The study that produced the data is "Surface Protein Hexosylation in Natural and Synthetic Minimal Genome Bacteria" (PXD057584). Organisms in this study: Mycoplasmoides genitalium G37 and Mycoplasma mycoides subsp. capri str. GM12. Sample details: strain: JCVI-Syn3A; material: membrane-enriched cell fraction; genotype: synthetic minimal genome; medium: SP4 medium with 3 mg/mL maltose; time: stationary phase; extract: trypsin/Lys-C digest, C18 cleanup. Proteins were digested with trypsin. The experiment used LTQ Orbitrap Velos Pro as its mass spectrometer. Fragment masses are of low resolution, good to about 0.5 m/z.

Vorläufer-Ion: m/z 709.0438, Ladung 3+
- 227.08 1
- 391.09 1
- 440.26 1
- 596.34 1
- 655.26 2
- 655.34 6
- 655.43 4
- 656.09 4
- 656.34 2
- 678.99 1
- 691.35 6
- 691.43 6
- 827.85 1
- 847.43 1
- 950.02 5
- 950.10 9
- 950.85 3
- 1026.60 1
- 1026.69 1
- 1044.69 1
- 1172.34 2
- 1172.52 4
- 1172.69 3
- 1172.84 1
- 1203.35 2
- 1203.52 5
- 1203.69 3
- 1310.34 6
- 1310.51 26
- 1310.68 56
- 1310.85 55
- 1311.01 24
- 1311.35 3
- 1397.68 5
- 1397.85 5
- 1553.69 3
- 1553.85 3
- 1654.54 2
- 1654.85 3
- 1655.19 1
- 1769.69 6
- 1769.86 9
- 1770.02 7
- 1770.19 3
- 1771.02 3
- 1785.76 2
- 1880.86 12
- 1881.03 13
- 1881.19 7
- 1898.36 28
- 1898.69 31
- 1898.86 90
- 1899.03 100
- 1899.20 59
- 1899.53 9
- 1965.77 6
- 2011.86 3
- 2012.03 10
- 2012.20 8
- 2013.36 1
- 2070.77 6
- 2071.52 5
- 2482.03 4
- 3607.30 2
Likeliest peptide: IIEDTNTQALYINYKPTK
Certainty: 90%
Alternative assignments: nothing close
Molecular formula: C96H153N23O31
Error: -0.3 ppm
Matched intensity: 21%
Cleavages seen: 6 of 17
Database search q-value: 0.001
Protein: Uncharacterized protein (TS59_0668, A0AAE2JTA6)
Observed mass: 2124.110 Da
Order taken from the database: N6-L10, Y11-K18
What each peak is: 1899.03 [y16], 1881.03 [y16-H2O], 2012.03 [y17], 1769.86 [y15], 950.10 [y16 2+], 1553.85 [y13], 1654.85 [y14], 1026.60 [y8], 227.08 [b2]